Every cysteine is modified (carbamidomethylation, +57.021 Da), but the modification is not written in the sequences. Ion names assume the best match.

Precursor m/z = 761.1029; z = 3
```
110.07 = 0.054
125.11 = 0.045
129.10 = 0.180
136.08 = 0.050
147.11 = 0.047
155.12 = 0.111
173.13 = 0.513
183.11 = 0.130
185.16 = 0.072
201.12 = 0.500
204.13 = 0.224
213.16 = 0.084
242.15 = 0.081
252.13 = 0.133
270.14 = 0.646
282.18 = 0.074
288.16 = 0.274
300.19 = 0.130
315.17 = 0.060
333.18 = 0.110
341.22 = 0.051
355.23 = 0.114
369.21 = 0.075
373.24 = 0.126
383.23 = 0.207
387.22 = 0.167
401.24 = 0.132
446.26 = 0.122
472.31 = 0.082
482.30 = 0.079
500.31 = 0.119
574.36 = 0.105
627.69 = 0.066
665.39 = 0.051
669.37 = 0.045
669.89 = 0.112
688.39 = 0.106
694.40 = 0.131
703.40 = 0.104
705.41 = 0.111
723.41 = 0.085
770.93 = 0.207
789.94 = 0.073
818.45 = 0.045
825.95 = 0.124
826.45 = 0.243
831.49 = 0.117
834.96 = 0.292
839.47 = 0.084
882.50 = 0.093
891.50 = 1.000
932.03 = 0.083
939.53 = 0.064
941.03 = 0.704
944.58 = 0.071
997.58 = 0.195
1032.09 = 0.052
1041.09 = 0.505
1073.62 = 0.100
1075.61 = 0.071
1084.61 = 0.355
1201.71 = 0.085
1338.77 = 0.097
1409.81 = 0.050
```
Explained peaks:
110.07	immonium H
129.10	y1-H2O+
147.11	y1+
173.13	a2+
183.11	b2-H2O+
185.16	internal-LV-CO
201.12	b2+
204.13	y2+
213.16	internal-LV
242.15	internal-IQ
270.14	b3-H2O+
282.18	internal-SLV-H2O
288.16	b3+
300.19	internal-SLV
315.17	y3-H2O+
333.18	y3+
341.22	internal-VIQ
373.24	a4+
383.23	b4-H2O+
387.22	internal-SSLV
401.24	b4+
446.26	y4+
472.31	a5+
482.30	b5-H2O+
500.31	b5+
574.36	y5+
665.39	y17+++
669.37	b12++
669.89	y11++
694.40	y18+++
703.40	y6+
705.41	y12++
723.41	y19+++
770.93	y13++
825.95	y14-H2O++
826.45	y14-NH3++
831.49	y7+
834.96	y14++
882.50	y15-H2O++
891.50	y15++
932.03	y16-H2O++
941.03	y16++
944.58	y8+
997.58	y17++
1032.09	y18-H2O++
1041.09	y18++
1073.62	y9+
1075.61	y19-H2O++
1084.61	y19++
1201.71	y10+
1338.77	y11+
1409.81	y12+
Hits: {"LSSLVIQMAHKEIKEKLEGK": "confident, 99%"}
PTMs: none
Formula: C101H177N27O30S
Error: -0.3 ppm
Explained intensity: 91%
Protein: A-kinase anchor protein 4 (AKAP4, Q5JQC9)
Position in protein: 224-243
Organism: Homo sapiens

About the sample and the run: Sample source (organism): Homo sapiens. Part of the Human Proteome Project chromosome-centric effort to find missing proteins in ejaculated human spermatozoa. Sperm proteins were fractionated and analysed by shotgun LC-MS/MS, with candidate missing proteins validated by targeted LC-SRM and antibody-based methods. Sample conditions: material: ejaculated spermatozoa. Digested with trypsin. Fragmentation used: HCD.